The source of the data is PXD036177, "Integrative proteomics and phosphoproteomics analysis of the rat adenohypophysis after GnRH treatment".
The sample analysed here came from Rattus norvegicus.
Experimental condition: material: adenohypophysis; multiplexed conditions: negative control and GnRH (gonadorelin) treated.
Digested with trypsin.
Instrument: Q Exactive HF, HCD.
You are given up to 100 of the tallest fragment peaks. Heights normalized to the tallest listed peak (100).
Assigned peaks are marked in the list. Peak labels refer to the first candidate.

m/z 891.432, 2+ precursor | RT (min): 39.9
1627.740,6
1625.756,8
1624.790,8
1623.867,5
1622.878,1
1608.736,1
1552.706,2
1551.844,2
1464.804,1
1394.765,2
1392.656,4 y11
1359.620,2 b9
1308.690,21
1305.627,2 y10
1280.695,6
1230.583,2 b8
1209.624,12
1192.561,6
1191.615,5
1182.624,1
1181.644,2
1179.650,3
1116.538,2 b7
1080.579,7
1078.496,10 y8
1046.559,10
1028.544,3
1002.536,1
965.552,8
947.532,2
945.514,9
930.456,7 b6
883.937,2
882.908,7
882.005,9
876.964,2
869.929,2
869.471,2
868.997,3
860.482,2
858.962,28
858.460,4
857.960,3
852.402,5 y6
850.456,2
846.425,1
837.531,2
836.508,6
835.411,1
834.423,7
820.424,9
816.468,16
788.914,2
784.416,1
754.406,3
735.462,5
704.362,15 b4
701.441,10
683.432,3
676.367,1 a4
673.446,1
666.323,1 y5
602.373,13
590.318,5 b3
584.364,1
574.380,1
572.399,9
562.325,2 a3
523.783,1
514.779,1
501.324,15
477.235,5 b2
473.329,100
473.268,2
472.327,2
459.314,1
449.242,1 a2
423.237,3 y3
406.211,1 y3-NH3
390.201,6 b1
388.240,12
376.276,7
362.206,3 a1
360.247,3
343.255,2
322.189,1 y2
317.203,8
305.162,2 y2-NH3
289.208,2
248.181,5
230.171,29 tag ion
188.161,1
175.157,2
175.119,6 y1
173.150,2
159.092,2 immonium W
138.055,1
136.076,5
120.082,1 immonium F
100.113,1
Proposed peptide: (+229.16)-C(+57.02)SLNPEWNETFR (confidence 99%)
Molecular formula: C75[13C]4H117N20[15N]O24S
Monoisotopic mass: 1780.8406 Da
Share of listed intensity explained: 21%
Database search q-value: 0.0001
Neutral mass: 1780.849 Da
Stretches of unproven order: P5-E6